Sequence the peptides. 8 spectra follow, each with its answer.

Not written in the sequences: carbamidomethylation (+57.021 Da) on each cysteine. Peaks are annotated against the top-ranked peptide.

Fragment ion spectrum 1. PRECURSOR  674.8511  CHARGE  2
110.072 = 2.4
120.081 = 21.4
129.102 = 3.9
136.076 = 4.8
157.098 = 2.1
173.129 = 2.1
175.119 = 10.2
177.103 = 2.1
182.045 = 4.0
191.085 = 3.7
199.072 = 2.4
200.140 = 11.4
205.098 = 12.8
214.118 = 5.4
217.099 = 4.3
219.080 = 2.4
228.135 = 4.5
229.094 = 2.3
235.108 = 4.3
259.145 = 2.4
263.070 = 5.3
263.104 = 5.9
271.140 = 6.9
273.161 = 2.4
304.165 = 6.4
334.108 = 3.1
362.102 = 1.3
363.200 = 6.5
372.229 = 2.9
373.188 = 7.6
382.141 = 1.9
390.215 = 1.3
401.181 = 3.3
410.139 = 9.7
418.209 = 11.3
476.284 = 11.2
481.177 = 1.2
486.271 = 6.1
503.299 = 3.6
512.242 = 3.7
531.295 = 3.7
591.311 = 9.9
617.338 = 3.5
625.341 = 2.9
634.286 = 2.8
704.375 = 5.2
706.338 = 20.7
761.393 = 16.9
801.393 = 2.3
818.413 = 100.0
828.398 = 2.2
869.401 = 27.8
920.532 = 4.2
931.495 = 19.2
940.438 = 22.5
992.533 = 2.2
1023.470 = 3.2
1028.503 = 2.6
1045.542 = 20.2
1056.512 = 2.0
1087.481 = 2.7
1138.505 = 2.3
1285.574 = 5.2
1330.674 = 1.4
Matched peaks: 120.081 immonium F, 129.102 GV-28 internal, 157.098 GV internal, 175.119 y1, 177.103 a2, 200.140 NI-28 internal, 205.098 b2, 214.118 VN internal, 228.135 NI internal, 271.140 GVN internal, 304.165 b3, 390.215 a4, 401.181 b4-17, 418.209 b4, 503.299 a5, 531.295 b5, 617.338 y6, 704.375 y7, 761.393 y8, 801.393 y9-17, 818.413 y9, 931.495 y10, 1028.503 y11-17, 1045.542 y11
First choice: FGVNIGGSGQSAVR
Estimated confidence: 0.99
Chemical formula: C57H93N19O19 | Share of listed intensity explained: 56% | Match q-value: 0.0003 | Taxon: Sordaria macrospora | Precursor neutral mass: 1347.688 Da

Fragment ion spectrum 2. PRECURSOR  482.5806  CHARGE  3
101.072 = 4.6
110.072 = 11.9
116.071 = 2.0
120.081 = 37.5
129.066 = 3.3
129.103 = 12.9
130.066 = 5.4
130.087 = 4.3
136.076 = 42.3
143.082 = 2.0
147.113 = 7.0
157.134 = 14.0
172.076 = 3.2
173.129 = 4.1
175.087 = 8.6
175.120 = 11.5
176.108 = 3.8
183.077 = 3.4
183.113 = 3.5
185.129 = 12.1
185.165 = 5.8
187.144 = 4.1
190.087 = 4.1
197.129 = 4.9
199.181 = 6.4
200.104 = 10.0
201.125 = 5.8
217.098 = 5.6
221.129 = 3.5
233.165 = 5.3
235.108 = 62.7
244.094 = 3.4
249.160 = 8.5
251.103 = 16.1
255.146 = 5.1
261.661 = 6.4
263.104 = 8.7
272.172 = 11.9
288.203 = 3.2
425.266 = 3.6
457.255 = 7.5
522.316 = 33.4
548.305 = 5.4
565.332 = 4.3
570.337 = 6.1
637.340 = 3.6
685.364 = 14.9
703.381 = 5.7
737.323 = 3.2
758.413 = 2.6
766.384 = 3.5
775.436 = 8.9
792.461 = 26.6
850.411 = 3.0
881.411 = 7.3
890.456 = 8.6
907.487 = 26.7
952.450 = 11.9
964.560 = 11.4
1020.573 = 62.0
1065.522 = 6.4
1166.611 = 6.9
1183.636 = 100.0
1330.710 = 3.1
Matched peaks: 101.072 immonium Q, 110.072 immonium H, 120.081 immonium F, 136.076 immonium Y, 175.120 y1, 235.108 a2, 244.094 DQ internal, 255.146 y2-17, 263.104 b2, 272.172 y2, 548.305 y4-17, 565.332 y4, 775.436 y6-17, 792.461 y6, 881.411 b7, 890.456 y7-17, 907.487 y7, 1020.573 y8, 1166.611 y9-17, 1183.636 y9, 1330.710 y10
First choice: DFYLDQVHRPR
Estimated confidence: 0.99
Chemical formula: C65H96N20O18 | Share of listed intensity explained: 61% | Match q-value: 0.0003 | Taxon: Sordaria macrospora | Precursor neutral mass: 1444.720 Da

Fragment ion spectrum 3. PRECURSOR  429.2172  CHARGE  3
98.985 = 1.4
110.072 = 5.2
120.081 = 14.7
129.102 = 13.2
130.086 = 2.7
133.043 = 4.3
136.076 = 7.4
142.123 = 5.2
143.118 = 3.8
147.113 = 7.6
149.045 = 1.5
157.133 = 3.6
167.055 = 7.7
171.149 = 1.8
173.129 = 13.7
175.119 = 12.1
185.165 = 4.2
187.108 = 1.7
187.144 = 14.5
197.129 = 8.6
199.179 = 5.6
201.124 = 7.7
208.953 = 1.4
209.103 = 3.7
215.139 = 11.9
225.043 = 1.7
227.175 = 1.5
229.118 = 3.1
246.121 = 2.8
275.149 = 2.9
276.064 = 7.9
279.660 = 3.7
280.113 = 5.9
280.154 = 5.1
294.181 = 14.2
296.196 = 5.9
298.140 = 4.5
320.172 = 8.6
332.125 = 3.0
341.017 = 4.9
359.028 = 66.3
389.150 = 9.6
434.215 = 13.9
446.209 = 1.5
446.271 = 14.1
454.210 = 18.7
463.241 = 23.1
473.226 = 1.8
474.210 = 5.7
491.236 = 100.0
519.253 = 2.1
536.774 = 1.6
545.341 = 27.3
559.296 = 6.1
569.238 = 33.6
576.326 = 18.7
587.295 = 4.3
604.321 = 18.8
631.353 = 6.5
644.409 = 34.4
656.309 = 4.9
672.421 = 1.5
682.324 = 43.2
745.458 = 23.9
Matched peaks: 120.081 immonium F, 129.102 y1-18, 130.086 y1-17, 133.043 immonium C(cam), 136.076 immonium Y, 147.113 y1, 199.179 II-28 internal, 201.124 ID-28 internal, 227.175 II internal, 229.118 ID internal, 246.121 b4^2+, 276.064 DC internal, 294.181 y2, 320.172 b2, 389.150 IDC internal, 434.215 b3, 454.210 y3, 463.241 a4, 473.226 b4-18, 474.210 b4-17, 491.236 b4, 569.238 y4, 576.326 a5, 587.295 b5-17, 604.321 b5, 682.324 y5
First choice: RYNGIIDCFK
Estimated confidence: 0.99
Chemical formula: C57H88N16O16S | Share of listed intensity explained: 54% | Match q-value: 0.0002 | Taxon: Sordaria macrospora | Precursor neutral mass: 1284.630 Da

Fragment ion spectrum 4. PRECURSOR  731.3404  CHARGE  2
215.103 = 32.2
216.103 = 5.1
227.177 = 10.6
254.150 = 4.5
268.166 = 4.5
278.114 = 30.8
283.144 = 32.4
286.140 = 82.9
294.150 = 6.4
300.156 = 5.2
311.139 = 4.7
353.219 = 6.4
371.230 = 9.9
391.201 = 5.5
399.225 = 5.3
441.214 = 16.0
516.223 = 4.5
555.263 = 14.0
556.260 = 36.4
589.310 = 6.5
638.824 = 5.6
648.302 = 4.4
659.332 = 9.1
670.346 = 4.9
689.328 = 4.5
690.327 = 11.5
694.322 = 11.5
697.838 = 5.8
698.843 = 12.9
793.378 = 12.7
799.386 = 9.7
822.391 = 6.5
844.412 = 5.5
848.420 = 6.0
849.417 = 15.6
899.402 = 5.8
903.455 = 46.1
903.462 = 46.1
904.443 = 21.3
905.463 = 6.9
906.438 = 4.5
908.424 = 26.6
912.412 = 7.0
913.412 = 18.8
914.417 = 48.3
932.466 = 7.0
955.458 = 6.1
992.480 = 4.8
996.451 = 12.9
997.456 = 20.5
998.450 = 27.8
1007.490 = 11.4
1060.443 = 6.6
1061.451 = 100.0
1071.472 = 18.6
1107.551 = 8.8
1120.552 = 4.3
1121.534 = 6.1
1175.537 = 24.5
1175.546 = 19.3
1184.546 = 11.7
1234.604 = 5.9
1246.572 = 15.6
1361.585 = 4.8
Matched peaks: 278.114 b2, 391.201 b3, 694.322 y6, 793.378 y7, 844.412 y8-64, 908.424 y8, 1071.472 y9, 1184.546 y10, 1234.604 y11-64
First choice: YNLYDVDM[Oxidation]SGLR
Estimated confidence: 0.90
Chemical formula: C63H96N16O22S | Share of listed intensity explained: 13% | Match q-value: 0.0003 | Taxon: Sordaria macrospora | Precursor neutral mass: 1460.666 Da

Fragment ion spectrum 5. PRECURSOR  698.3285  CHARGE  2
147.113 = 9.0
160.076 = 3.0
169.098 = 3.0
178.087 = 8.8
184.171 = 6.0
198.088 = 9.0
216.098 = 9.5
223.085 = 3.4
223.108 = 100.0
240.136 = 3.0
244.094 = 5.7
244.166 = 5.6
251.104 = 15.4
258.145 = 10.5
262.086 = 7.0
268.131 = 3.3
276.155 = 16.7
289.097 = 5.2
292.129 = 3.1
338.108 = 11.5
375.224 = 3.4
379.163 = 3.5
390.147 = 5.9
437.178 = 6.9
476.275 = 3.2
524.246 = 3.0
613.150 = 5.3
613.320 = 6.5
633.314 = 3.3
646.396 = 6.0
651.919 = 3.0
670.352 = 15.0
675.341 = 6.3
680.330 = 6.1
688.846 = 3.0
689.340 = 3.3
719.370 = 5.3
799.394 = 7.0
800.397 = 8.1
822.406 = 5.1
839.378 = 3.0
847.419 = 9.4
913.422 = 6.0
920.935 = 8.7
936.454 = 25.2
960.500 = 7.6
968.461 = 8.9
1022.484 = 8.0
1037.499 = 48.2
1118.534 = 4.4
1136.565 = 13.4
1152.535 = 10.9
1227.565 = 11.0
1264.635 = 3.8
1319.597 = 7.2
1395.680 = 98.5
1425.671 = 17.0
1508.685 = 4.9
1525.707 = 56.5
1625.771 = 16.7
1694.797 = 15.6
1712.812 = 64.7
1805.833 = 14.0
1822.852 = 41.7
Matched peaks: 147.113 y1, 169.098 b2, 258.145 y2-18, 276.155 y2, 968.461 y8
First choice: APSTAATEEVYEK
Estimated confidence: 0.90
Chemical formula: C60H94N14O24 | Share of listed intensity explained: 6% | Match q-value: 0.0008 | Taxon: Sordaria macrospora | Precursor neutral mass: 1394.642 Da

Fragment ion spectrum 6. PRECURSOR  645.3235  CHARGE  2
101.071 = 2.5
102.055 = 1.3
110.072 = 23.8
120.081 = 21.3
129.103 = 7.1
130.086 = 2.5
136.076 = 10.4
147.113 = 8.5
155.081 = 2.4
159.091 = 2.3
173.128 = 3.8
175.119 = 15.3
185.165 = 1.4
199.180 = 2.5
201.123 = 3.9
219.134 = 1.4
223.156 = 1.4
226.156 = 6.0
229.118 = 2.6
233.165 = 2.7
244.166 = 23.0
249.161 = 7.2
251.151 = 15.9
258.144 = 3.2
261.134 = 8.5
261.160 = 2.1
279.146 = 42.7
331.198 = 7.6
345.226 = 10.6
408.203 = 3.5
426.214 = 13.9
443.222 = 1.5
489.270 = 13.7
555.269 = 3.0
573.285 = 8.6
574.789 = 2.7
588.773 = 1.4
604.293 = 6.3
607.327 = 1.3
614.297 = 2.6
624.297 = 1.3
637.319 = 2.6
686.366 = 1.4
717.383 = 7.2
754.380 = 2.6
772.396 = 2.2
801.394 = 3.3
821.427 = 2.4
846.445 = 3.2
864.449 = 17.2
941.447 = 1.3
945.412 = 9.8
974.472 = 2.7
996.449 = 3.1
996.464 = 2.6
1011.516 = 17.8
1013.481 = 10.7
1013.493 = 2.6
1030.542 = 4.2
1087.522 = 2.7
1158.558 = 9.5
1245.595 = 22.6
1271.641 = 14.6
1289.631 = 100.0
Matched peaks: 120.081 immonium F, 136.076 immonium Y, 175.119 y1, 345.226 y3, 443.222 y4-17, 607.327 y5, 754.380 y6, 945.412 b8, 974.472 y8, 1289.631 p
First choice: FAPGYFFDAVR
Estimated confidence: 0.90
Chemical formula: C64H84N14O15 | Share of listed intensity explained: 32% | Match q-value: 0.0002 | Taxon: Sordaria macrospora | Precursor neutral mass: 1288.632 Da

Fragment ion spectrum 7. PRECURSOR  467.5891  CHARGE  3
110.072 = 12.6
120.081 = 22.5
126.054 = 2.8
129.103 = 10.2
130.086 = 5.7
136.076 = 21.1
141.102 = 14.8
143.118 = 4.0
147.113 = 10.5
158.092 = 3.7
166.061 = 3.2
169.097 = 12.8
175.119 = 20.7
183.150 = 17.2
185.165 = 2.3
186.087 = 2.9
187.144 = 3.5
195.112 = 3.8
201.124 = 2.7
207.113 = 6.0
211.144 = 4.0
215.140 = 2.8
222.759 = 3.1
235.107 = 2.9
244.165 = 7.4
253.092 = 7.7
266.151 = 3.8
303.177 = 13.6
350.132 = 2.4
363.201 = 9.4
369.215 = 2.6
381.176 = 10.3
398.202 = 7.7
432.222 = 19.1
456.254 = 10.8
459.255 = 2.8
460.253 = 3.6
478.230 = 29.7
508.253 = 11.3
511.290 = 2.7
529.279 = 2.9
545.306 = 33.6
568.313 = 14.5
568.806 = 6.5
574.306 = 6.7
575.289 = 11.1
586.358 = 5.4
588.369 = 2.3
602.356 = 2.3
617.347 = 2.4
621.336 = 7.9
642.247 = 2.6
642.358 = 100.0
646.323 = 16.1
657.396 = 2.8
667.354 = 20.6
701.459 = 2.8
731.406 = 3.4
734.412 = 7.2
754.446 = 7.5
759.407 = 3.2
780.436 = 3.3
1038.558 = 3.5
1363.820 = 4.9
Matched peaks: 120.081 immonium F, 158.092 y1-17, 175.119 y1, 508.253 y4, 574.306 y10^2+, 621.336 y5, 667.354 b6, 734.412 y6, 780.436 b7
First choice: RPVAQDLIAFDR
Estimated confidence: 0.90
Chemical formula: C62H101N19O18 | Share of listed intensity explained: 17% | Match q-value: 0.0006 | Taxon: Sordaria macrospora | Precursor neutral mass: 1399.745 Da

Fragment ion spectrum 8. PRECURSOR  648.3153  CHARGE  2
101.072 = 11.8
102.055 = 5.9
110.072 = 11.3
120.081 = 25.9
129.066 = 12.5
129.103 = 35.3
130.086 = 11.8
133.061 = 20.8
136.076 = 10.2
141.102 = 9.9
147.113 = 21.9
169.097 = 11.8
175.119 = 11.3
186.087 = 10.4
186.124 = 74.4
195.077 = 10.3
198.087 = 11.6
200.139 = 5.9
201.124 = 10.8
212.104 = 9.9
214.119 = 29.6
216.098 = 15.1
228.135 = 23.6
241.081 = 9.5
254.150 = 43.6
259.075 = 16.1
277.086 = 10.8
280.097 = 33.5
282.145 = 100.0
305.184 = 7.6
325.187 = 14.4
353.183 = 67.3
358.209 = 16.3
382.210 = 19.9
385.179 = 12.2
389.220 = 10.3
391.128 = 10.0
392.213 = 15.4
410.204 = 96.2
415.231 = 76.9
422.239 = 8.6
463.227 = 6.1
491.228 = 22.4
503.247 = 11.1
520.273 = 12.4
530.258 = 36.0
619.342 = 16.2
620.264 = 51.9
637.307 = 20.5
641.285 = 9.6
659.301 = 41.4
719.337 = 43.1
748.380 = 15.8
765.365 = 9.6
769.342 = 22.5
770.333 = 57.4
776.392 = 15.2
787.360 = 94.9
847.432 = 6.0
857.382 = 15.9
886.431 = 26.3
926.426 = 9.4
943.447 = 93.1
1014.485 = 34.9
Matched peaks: 101.072 immonium Q, 102.055 immonium E, 129.066 AG internal, 129.103 y1-18, 130.086 y1-17, 147.113 y1, 200.139 VQ-28 internal, 212.104 PN internal, 228.135 VQ internal, 254.150 a3, 282.145 b3, 325.187 a4, 353.183 b4, 358.209 y3, 382.210 a5, 385.179 y7-18^2+, 410.204 b5, 415.231 y4, 463.227 y9-18^2+, 530.258 y5, 641.285 y6-18, 659.301 y6, 769.342 y7-18, 770.333 y7-17, 787.360 y7, 886.431 y8, 926.426 y9-17, 943.447 y9, 1014.485 y10
First choice: [Gln->pyro-Glu]-QAVAGVQEDGPNK
Estimated confidence: 0.99
Chemical formula: C54H86N16O21 | Share of listed intensity explained: 62% | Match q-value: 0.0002 | Taxon: Sordaria macrospora | Precursor neutral mass: 1294.616 Da

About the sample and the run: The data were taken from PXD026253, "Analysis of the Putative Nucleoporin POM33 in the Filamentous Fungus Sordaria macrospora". The sample derives from Sordaria macrospora. The sample was digested using trypsin. Instrument used: Q Exactive HF. Fragments with a clear isotope pattern were recalculated as singly charged ions.